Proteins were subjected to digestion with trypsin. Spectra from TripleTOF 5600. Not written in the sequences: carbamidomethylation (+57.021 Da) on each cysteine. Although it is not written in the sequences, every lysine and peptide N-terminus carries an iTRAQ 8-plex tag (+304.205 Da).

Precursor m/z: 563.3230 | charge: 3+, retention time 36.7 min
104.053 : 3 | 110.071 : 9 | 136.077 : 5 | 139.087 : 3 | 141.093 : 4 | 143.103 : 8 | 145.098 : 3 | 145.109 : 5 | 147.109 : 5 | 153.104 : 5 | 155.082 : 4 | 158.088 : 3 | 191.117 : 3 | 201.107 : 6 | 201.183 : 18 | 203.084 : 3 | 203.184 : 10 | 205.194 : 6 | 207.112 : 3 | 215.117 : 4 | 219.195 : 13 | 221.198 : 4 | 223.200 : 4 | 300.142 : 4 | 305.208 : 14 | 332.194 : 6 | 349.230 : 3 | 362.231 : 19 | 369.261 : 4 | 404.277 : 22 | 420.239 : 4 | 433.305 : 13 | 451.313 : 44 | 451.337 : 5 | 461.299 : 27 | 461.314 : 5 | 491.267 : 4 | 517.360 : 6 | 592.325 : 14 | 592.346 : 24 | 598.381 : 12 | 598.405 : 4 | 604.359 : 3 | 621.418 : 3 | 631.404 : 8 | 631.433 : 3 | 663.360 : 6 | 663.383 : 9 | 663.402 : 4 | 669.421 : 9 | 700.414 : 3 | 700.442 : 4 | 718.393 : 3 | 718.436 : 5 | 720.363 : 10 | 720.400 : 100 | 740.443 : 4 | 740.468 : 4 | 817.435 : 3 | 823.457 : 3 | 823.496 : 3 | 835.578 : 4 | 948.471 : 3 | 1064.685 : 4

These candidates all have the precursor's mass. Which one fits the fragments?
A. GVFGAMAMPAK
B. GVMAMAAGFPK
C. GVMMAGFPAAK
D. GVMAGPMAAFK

The answer is D.

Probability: 90%
Fragment annotation:
| m/z | ion |
|---|---|
| 451.313 | y1 |
| 598.381 | y2 |
| 669.421 | y3 |
| 740.468 | y4 |
| 362.231 | b1 |
| 461.299 | b2 |
| 592.346 | b3 |
| 663.383 | b4 |
| 720.400 | b5 |
| 433.305 | a2 |
| 155.082 | internal-GP |
| 203.084 | internal-MA |
| 104.053 | imm. M |